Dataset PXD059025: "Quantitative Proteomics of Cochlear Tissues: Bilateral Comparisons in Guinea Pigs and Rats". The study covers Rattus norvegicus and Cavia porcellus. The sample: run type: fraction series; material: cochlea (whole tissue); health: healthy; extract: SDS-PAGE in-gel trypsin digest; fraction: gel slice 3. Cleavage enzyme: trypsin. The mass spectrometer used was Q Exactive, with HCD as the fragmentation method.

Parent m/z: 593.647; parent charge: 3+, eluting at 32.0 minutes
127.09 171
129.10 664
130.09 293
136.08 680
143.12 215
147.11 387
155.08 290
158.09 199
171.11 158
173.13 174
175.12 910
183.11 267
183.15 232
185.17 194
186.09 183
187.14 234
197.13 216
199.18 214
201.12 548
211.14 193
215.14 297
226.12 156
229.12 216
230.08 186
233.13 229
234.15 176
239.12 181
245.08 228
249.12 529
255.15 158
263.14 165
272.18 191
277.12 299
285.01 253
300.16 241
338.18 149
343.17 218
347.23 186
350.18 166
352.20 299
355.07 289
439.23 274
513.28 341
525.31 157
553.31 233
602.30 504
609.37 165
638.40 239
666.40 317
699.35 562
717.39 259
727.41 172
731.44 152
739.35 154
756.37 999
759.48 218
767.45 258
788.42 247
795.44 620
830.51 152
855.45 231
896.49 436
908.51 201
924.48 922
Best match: GERPLLEEVGPYTYR [confident]
Source protein: Scavenger receptor class B member 2 (SCARB2, H0VMP9)
Species: Cavia porcellus
Order not fixed by the main ion series: G1-R3, P4-L5
Identified fragments:
- y6, 756.37
- b8, 924.48
- y1, 175.12
- imm. Y, 136.08
- b7, 795.44
- y5, 699.35
- y4, 602.30
- a8, 896.49
- b6, 666.40
- y3, 439.23
- a7, 767.45
- a6, 638.40
- b5, 553.31
- y7, 855.45
- b3, 343.17
- y1-NH3, 158.09
- y5++, 350.18
- a5, 525.31
- y6-NH3, 739.35
- y2, 338.18